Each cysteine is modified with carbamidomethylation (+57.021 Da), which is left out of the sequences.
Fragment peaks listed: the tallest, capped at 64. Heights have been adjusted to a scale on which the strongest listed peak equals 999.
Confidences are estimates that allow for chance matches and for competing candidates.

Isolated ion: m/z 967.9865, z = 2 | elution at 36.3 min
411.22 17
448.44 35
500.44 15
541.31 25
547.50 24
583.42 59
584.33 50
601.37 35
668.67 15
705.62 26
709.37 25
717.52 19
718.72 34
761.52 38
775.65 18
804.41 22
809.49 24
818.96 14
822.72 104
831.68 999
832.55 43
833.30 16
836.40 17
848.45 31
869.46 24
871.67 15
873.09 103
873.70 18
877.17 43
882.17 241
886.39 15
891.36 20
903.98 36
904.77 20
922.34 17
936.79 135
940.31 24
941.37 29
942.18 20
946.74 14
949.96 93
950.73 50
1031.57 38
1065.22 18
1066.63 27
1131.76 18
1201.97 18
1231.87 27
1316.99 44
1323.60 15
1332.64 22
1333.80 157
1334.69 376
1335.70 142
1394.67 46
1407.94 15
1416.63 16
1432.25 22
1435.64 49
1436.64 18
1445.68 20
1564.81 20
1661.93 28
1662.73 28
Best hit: TATPETPELFTEAVETAK (0.99)
Molecular formula: C85H135N19O32
Calculated monoisotopic mass: 1933.9521 Da
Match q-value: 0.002
Assignments:
y4 448.44
y5 547.50
y8 848.45
y12 1334.69
y13 1435.64
y15 1661.93
y15++ 831.68
y16++ 882.17
b9 940.31
y13-H2O++ 709.37
y15-H2O++ 822.72
y16-H2O++ 873.09
b6-H2O 583.42
b8-H2O 809.49
y12 M+1 1335.70
y13 M+1 1436.64
y15 M+1 1662.73

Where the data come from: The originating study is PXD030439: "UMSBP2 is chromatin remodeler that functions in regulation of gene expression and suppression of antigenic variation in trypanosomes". Sample from Trypanosoma brucei. The study examines whether the Trypanosoma brucei zinc-finger protein UMSBP2 acts as a chromatin remodeler. Proteins binding UMSBP2 were captured from cell lysate on an affinity column carrying UMSBP2, eluted with high salt, separated by SDS-PAGE, and gel bands were identified by LC-MS/MS. Enzyme used for proteolysis: trypsin. Instrument: LTQ Orbitrap; fragmentation: CID. Expect fragment mass errors of up to 0.5 m/z.